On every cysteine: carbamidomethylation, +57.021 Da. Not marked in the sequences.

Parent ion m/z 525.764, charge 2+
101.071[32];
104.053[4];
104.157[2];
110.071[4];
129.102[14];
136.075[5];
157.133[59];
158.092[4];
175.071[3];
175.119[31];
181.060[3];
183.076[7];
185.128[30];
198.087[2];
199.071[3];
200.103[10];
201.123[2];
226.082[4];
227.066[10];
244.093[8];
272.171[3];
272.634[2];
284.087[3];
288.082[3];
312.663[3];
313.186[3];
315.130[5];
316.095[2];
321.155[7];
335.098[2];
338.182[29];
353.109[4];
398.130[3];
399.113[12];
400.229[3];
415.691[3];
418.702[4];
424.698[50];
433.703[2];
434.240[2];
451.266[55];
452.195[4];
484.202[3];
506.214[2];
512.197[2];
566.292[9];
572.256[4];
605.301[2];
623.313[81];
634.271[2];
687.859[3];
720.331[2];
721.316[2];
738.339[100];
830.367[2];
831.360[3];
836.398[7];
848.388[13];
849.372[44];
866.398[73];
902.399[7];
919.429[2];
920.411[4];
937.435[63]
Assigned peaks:
mz,ion
738.339,y(6)
623.313,y(5)
866.398,y(7)
937.435,y(8)
157.133,a(2)
451.266,y(3)
424.698,y(7)-H2O²⁺
849.372,y(7)-NH3
101.071,immonium Q
175.119,y(1)
185.128,b(2)
338.182,y(2)
848.388,y(7)-H2O
200.103,internal AQ
566.292,y(4)
244.093,internal QD
321.155,y(2)-NH3
136.075,immonium Y
315.130,internal AQD
920.411,y(8)-NH3
158.092,y(1)-NH3
313.186,b(3)
288.082,internal DGD
720.331,y(6)-H2O
433.703,y(7)²⁺
434.240,y(3)-NH3
721.316,y(6)-NH3
605.301,y(5)-H2O
919.429,y(8)-H2O
Top candidate: LAQDGDLYR
ID confidence: 0.99
Matched intensity: 84%; Backbone bonds with an ion: 8 of 8; Neutral mass: 1049.513 Da; Stretches of unproven order: none

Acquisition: This sample is of Homo sapiens origin. Conditions of this sample: material: right atrium biopsy; clinical group: mitral valve regurgitation; fraction: 4. Digest: trypsin. The mass spectrometer used was Q Exactive, with HCD as the fragmentation method.